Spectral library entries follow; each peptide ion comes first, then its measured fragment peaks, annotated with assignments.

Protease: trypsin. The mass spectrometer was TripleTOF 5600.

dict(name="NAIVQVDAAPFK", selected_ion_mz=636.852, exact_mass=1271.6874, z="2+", msms={129.101: (9.9, "y_1-H2O"), 133.084: 9.9, 141.066: 5.7, 147.112: (4.9, "y_1"), 158.094: (35.2, "a_2"), 185.165: 6.4, 186.090: (46.0, "b_2"), 187.084: 9.9, 217.136: 6.4, 228.137: 6.4, 240.132: (17.0, "int. AAP"), 245.126: 7.8, 254.147: 9.0, 271.175: (10.6, "a_3"), 281.163: (13.5, "b_3-H2O"), 282.153: 14.0, 294.182: (13.3, "y_2"), 299.172: (100.0, "b_3"), 371.198: 4.9, 391.234: (63.9, "y_3"), 396.188: 4.9, 397.163: 4.2, 398.238: (10.0, "b_4"), 462.272: (15.6, "y_4"), 468.225: 5.0, 533.300: (5.9, "y_5"), 592.362: 22.6, 599.335: 7.8, 608.340: (6.4, "b_6-NH3"), 648.329: (19.8, "y_6"), 747.412: (27.0, "y_7"), 748.398: 5.5, 858.459: 8.5, 859.432: 4.3, 875.459: (23.1, "y_8"), 876.463: 30.2, 974.538: (51.6, "y_9"), 975.537: 91.3, 976.526: 4.5, 1088.623: 19.8})
Confidence: near certain, 99%